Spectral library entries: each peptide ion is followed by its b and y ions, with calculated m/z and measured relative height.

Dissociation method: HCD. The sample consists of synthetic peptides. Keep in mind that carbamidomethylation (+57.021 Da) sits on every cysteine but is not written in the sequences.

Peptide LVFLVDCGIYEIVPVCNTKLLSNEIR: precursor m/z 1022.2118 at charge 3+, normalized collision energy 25
175.1190 4 "y1"
213.1598 38 "b2"
288.2030 4 "y2"
360.2282 64 "b3"
473.3122 40 "b4"
572.3807 22 "b5"
618.3206 6 "y5"
674.3561 8 "y11++"
687.4076 9 "b6"
731.4046 3 "y6"
772.4167 100 "y13++"
821.9509 29 "y14++"
844.4887 4 "y7"
847.4382 4 "b7"
878.4929 14 "y15++"
904.4597 8 "b8"
943.0142 23 "y16++"
1017.5438 13 "b9"
1024.5459 64 "y17++"
1081.0879 13 "y18++"
1109.5986 36 "y19++"
1111.0734 3 "b19++"
1180.6071 4 "b10"
1189.6140 30 "y20++"
1247.1274 84 "y21++"
1296.6616 49 "y22++"
1309.6497 6 "b11"
1347.7050 3 "y11"
1353.2037 16 "y23++"
1426.7379 14 "y24++"
1521.8021 3 "b13"
1543.8260 32 "y13"
1642.8945 5 "y14"

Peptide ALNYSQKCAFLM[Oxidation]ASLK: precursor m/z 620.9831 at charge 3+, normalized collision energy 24
147.1128 4 "y1"
185.1284 23 "b2"
260.1969 1 "y2"
299.1714 12 "b3"
339.6964 3 "y6++"
347.2289 2 "y3"
403.2138 1 "b7++"
413.2306 6 "y7++"
418.2660 4 "y4"
462.2347 3 "b4"
483.2291 4 "b8++"
518.7477 4 "b9++"
528.7645 2 "y9++"
549.2667 1 "b5"
565.3014 11 "y5"
592.2819 2 "b10++"
592.8120 6 "y10++"
648.8239 2 "b11++"
656.8412 4 "y11++"
677.3253 1 "b6"
678.3855 19 "y6"
700.3572 36 "y12++"
722.3416 2 "b12++"
781.8889 31 "y13++"
805.4203 1 "b7"
825.4539 19 "y7"
838.9104 100 "y14++"
857.9182 1 "b15++"
895.4524 3 "y15++"
896.4910 8 "y8"
965.4509 1 "b8"
1036.4880 5 "b9"
1056.5216 5 "y9"
1183.5564 2 "b10"
1184.6166 2 "y10"

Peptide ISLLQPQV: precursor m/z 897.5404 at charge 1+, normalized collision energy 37
118.0863 4 "y1"
201.1234 66 "b2"
246.1448 35 "y2"
314.2074 58 "b3"
343.1976 100 "y3"
427.2915 6 "b4"

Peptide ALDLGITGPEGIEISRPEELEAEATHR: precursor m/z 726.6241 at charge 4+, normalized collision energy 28
175.1190 3 "y1"
185.1284 18 "b2"
300.1554 54 "b3"
342.6748 2 "y6++"
407.1961 2 "y7++"
413.2395 10 "b4"
470.2609 27 "b5"
484.2627 3 "y4"
583.3450 13 "b6"
627.3218 4 "y16+++"
641.3071 3 "y11++"
684.3423 8 "y6"
719.3577 7 "y12++"
721.6941 53 "y19+++"
740.7012 63 "y20+++"
762.8737 16 "y13++"
774.3838 100 "y21+++"
812.0785 21 "y22+++"
819.4157 18 "y14++"
831.0856 33 "y23+++"
868.7803 9 "y24+++"
883.9370 33 "y15++"
907.1226 6 "y25+++"
940.4791 10 "y16++"
968.9898 21 "y17++"
1033.5111 4 "y18++"
1082.0375 12 "y19++"
1110.5482 18 "y20++"
1161.0720 14 "y21++"

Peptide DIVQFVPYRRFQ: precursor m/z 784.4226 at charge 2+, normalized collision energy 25
147.0764 2 "y1"
229.1183 7 "b2"
294.1448 1 "y2"
328.1867 5 "b3"
433.7352 2 "y6++"
450.2459 3 "y3"
456.2453 7 "b4"
483.2694 2 "y7++"
556.8036 3 "y8++"
603.3137 12 "b5"
620.8329 3 "y9++"
637.8538 15 "b10++"
670.3671 5 "y10++"
702.3821 7 "b6"
711.3881 17 "b11++"
726.9092 100 "y11++"
866.4631 5 "y6"
1118.5994 2 "b9"
1240.6586 2 "y9"

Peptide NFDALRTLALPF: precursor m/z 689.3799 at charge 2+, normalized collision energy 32
166.0863 5 "y1"
262.1186 4 "b2"
263.1390 100 "y2"
359.1876 1 "b6++"
376.2231 3 "y3"
377.1456 1 "b3"
409.7114 1 "b7++"
448.1827 1 "b4"
466.2534 1 "b8++"
501.7720 1 "b9++"
561.2667 1 "b5"
606.8404 1 "b11++"
661.3920 1 "y6"
717.3679 2 "b6"
817.4930 1 "y7"
818.4155 1 "b7"
930.5771 1 "y8"
931.4996 3 "b8"
1001.6143 2 "y9"
1002.5367 19 "b9"
1115.6207 24 "b10"
1116.6411 14 "y10"
1212.6736 1 "b11"

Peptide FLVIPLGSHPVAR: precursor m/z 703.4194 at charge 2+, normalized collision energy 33
175.1190 4 "y1"
246.1561 1 "y2"
261.1598 88 "b2"
360.2282 55 "b3"
362.1985 2 "y7++"
418.7405 4 "y8++"
442.2773 8 "y4"
467.2669 41 "y9++"
473.3122 3 "b4"
523.8089 9 "y10++"
570.3650 1 "b5"
573.3431 1 "y11++"
579.3362 3 "y5"
666.3682 3 "y6"
723.3896 12 "y7"
836.4737 6 "y8"
933.5265 100 "y9"
964.5615 1 "b9"
1046.6106 9 "y10"
1145.6790 5 "y11"

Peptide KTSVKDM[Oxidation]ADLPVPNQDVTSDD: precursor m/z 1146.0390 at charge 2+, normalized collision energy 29
249.0717 4 "y2"
416.2504 5 "b4"
437.1514 7 "y4"
544.3453 8 "b5"
659.3723 7 "b6"
779.3054 3 "y7"
806.4077 4 "b7"
878.4327 14 "b16++"
927.9669 17 "b17++"
978.4908 10 "b18++"
990.4011 100 "y9"
992.4717 17 "b9"
1079.5203 14 "b20++"
1105.5558 37 "b10"
1186.5222 18 "y11"
1299.6063 4 "y12"
1301.6770 49 "b12"